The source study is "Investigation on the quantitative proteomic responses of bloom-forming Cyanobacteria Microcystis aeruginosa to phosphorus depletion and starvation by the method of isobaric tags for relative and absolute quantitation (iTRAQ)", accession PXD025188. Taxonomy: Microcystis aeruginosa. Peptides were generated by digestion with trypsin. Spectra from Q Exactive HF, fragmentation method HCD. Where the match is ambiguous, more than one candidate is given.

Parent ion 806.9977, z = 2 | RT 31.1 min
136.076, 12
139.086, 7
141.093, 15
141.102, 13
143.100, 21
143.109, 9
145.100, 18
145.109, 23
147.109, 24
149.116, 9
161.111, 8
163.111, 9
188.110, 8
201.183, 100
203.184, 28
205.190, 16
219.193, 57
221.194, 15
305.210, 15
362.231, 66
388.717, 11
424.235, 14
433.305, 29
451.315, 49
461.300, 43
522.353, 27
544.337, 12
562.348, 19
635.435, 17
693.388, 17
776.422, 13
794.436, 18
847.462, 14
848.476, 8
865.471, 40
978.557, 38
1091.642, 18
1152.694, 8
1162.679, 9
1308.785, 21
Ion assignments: [(362.231, "b1"), (451.315, "y1"), (461.300, "b2"), (865.471, "b6"), (978.557, "b7"), (433.305, "a2"), (522.353, "y2"), (562.348, "b3"), (1091.642, "b8"), (794.436, "b5"), (693.388, "b4"), (635.435, "y3"), (305.210, "tag ion"), (847.462, "b6-H2O"), (776.422, "b5-H2O"), (544.337, "b3-H2O"), (1162.679, "b9"), (1152.694, "y8")]
Peptide call: [iTRAQ8plex]-GVTMTALLAK[iTRAQ8plex]
ID confidence: 0.99
PTMs: an iTRAQ 8-plex tag on the N-terminus and an iTRAQ 8-plex tag on K10 | Formula: C58[13C]14H129N17[15N]2O19S | Matched intensity: 50% | Cleavages seen: 9 of 9 | Measured neutral mass: 1611.981 Da | Order taken from the database: none